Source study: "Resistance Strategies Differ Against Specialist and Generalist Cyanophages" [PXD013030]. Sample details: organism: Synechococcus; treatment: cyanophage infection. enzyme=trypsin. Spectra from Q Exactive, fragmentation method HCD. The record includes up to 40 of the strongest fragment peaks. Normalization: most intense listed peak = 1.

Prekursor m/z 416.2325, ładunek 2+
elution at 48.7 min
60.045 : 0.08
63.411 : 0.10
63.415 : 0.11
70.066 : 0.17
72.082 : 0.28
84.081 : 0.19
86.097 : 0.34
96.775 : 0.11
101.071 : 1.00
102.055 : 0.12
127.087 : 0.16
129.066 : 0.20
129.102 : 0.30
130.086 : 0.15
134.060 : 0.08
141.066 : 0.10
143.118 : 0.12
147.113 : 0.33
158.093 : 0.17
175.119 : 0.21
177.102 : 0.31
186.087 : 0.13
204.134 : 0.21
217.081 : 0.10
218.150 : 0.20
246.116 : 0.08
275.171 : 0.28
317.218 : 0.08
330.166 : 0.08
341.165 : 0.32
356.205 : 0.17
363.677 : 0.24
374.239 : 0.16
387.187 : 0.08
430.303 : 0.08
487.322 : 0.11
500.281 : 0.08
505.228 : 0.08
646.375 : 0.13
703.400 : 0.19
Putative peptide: [Carbamidomethyl]-AGSELVAK
Chance of being right: 70%
Close rivals: none in contention
Neutral mass: 830.450 Da
Explained peaks:
60.045 : 0.08 (imm. S)
63.411 : 0.10 (unassigned)
63.415 : 0.11 (unassigned)
70.066 : 0.17 (unassigned)
72.082 : 0.28 (imm. V)
84.081 : 0.19 (imm. K-17)
86.097 : 0.34 (imm. L/I)
96.775 : 0.11 (unassigned)
101.071 : 1.00 (a1)
102.055 : 0.12 (imm. E)
127.087 : 0.16 (unassigned)
129.066 : 0.20 (b1)
129.102 : 0.30 (y1-18)
130.086 : 0.15 (y1-17)
134.060 : 0.08 (unassigned)
141.066 : 0.10 (unassigned)
143.118 : 0.12 (unassigned)
147.113 : 0.33 (y1)
158.093 : 0.17 (a2)
175.119 : 0.21 (unassigned)
177.102 : 0.31 (unassigned)
186.087 : 0.13 (b2)
204.134 : 0.21 (unassigned)
217.081 : 0.10 (int(SE))
218.150 : 0.20 (y2)
246.116 : 0.08 (unassigned)
275.171 : 0.28 (unassigned)
317.218 : 0.08 (y3)
330.166 : 0.08 (int(SEL))
341.165 : 0.32 (unassigned)
356.205 : 0.17 (unassigned)
363.677 : 0.24 (unassigned)
374.239 : 0.16 (unassigned)
387.187 : 0.08 (int(GSEL))
430.303 : 0.08 (y4)
487.322 : 0.11 (unassigned)
500.281 : 0.08 (unassigned)
505.228 : 0.08 (unassigned)
646.375 : 0.13 (y6)
703.400 : 0.19 (y7)